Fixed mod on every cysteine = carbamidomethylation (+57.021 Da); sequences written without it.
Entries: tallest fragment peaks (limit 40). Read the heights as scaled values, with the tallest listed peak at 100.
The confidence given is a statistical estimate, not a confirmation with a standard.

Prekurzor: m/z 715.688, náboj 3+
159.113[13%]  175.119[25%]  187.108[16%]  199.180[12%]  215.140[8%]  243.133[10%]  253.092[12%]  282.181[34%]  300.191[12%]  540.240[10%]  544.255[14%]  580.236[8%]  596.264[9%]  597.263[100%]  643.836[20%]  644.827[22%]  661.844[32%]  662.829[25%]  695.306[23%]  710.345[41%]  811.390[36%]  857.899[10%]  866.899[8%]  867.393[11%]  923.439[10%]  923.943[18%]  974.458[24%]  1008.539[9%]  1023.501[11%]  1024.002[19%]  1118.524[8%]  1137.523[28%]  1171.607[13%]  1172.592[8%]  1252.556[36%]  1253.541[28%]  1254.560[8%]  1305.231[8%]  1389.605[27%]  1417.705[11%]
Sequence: VSLIETLHDYYTIGSYDR (confidence 99%)
Formula: C97H145N23O32; Monoisotopic mass: 2144.0426 Da; Explained intensity: 75%; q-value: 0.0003; Residues whose order the peaks leave open: E5-L7, S15-D17
Marked peaks:
175.119 y1 +R
540.240 y4 +SYD
597.263 y5 +G
710.345 y6 +I
811.390 y7 +T
974.458 y8 +Y
1137.523 y9 +Y
1252.556 y10 +D
1389.605 y11 +H
695.306 y11(2+)
866.899 y14(2+) +ETL
923.439 y15(2+) +I
1023.501 y17(2+) +SL
187.108 b2 +VS
300.191 b3 +L
1008.539 b9
1171.607 b10 +Y
580.236 y5-NH3
857.899 y14-H2O(2+)
282.181 b3-H2O
1417.705 b12-H2O
159.113 a2
215.140 int. TL
243.133 int. IE
253.092 int. HD
867.393 y14(2+)+i
923.943 y15(2+)+i
1024.002 y17(2+)+i

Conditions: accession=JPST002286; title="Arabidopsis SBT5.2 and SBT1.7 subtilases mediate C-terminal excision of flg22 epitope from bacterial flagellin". Recorded for this sample: organism: Arabidopsis thaliana; strain: Columbia; material: native 2D gel piece of submerged culture medium; genotype: wild type; medium: B5 liquid medium with 1% sucrose; extract: in-gel Lys-C/trypsin digest. The protease here was trypsin. The measurements used Q Exactive as the mass spectrometer and HCD for fragmentation.